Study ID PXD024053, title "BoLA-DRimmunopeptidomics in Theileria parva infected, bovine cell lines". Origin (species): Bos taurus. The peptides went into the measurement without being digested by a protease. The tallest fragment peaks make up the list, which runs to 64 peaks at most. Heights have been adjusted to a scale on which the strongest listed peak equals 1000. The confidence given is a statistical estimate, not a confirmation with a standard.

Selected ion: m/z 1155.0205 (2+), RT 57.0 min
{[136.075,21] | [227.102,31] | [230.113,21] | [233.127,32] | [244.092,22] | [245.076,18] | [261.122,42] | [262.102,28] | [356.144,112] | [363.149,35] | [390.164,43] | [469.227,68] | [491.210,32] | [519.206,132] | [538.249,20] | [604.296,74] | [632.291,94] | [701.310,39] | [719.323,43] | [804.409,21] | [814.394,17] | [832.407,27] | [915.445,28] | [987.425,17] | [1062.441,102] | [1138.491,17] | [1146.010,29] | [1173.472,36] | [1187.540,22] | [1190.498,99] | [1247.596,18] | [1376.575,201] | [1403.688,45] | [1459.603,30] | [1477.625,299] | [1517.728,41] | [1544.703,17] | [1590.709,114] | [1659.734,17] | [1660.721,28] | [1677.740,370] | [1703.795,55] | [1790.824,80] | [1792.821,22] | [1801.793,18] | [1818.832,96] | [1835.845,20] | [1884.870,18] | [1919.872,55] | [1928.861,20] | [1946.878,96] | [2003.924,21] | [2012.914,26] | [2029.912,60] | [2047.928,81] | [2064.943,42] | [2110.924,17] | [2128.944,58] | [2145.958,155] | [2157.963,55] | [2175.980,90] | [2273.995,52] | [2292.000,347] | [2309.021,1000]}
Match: YPEEISLTWQRNGEDQTQD 99%
PTMs: none
Calculated monoisotopic mass: 2308.0244 Da
Explained intensity: 87%
Bond coverage: 17 of 18
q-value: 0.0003
Neutral mass: 2308.026 Da
Order not shown by the fragments: G13-E14
Fragment assignments: 2309.02 -> p+; 1677.74 -> y14+; 1477.63 -> y12+; 1376.58 -> y11+; 2145.96 -> y18+; 519.21 -> b4+; 1590.71 -> y13+; 356.14 -> internal-PEE; 1062.44 -> y9+; 1190.50 -> y10+; 1818.83 -> b15+; 1946.88 -> b16+; 632.29 -> b5+; 2175.98 -> b18+; 2047.93 -> b17+; 1790.82 -> y15+; 604.30 -> a5+; 469.23 -> internal-PEEI; 2029.91 -> b17-H2O+; 2128.94 -> y18-NH3+; 1919.87 -> y16+; 1703.80 -> b14+; 2157.96 -> b18-H2O+; 1403.69 -> b11+; 390.16 -> b3+; 719.32 -> b6+; 261.12 -> b2+; 1517.73 -> b12+; 701.31 -> b6-H2O+; 1173.47 -> y10-NH3+; 363.15 -> y3+; 491.21 -> y4+; 233.13 -> a2+; 227.10 -> internal-PE; 1459.60 -> y12-H2O+; 1146.01 -> p-H2O++; 262.10 -> y2+; 915.45 -> b8-H2O+; 1660.72 -> y14-NH3+; 832.41 -> b7+; 244.09 -> y2-H2O+; 136.08 -> imm(Y); 804.41 -> a7+; 230.11 -> internal-QT; 1928.86 -> b16-H2O+; 1801.79 -> b15-NH3+; 1247.60 -> b10+; 245.08 -> y2-NH3+; 814.39 -> b7-H2O+; 1659.73 -> y14-H2O+